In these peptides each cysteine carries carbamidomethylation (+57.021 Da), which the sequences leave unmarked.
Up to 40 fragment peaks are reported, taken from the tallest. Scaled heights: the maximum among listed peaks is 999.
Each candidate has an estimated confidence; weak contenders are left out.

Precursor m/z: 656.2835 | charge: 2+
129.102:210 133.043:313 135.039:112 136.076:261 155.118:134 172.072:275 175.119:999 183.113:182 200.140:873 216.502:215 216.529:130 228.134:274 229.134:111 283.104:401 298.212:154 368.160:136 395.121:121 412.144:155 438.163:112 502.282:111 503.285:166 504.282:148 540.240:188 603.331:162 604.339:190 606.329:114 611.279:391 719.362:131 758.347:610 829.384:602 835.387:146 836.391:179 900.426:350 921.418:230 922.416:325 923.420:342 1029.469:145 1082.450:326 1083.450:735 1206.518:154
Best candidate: D[-18.0106]GQEAAFASYDR
Probability: 85%
Other contenders: none of these (15%)
PTMs: dehydration on D1
Chemical formula: C56H78N16O21
Calculated monoisotopic mass: 1310.5527 Da
Precursor error: -0.2 ppm
Intensity explained: 39%
Bond coverage: 7 of 11
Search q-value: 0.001
Protein match: Tenascin-R (TNR, Q92752)
Position in protein: 1232-1243
Stretches of unproven order: D1-Q3, S9-D11
Fragment matches:
129.102 210 unassigned
133.043 313 unassigned
135.039 112 unassigned
136.076 261 imm. Y
155.118 134 unassigned
172.072 275 unassigned
175.119 999 y1
183.113 182 unassigned
200.140 873 unassigned
216.502 215 unassigned
216.529 130 unassigned
228.134 274 unassigned
229.134 111 unassigned
283.104 401 b3
298.212 154 unassigned
368.160 136 unassigned
395.121 121 b4-17
412.144 155 b4
438.163 112 unassigned
502.282 111 unassigned
503.285 166 unassigned
504.282 148 unassigned
540.240 188 y4
603.331 162 unassigned
604.339 190 unassigned
606.329 114 unassigned
611.279 391 y5
719.362 131 unassigned
758.347 610 y6
829.384 602 y7
835.387 146 unassigned
836.391 179 unassigned
900.426 350 y8
921.418 230 unassigned
922.416 325 unassigned
923.420 342 unassigned
1029.469 145 y9
1082.450 326 unassigned
1083.450 735 unassigned
1206.518 154 unassigned

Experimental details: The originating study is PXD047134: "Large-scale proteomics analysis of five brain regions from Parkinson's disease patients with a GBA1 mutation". The sample was taken from Homo sapiens. Conditions of this sample: material: brain tissue; clinical group: idiopathic Parkinson's disease. Proteolysis was carried out with trypsin. Instrument: Q Exactive HF, HCD.